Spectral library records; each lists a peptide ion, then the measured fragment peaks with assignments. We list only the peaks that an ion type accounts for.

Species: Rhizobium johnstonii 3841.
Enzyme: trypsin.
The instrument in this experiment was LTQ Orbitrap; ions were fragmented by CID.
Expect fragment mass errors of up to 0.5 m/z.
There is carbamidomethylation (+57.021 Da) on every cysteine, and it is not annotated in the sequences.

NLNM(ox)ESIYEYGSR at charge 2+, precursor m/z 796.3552
319.24 23 y3
482.40 37 y4
601.47 10 b5-NH3
611.36 51 y5
618.17 19 b5
682.97 67 y11 2+
687.36 15 b6-H2O
739.45 9 y12 2+
774.43 100 y6
801.37 13 b7-NH3
818.53 14 b7
887.55 22 y7
964.45 9 b8-NH3
974.61 51 y8
981.46 13 b8
1093.47 16 b9-NH3
1103.66 28 y9
1250.56 34 y10
1273.40 20 b10
1364.66 33 y11
Confidence: 0.99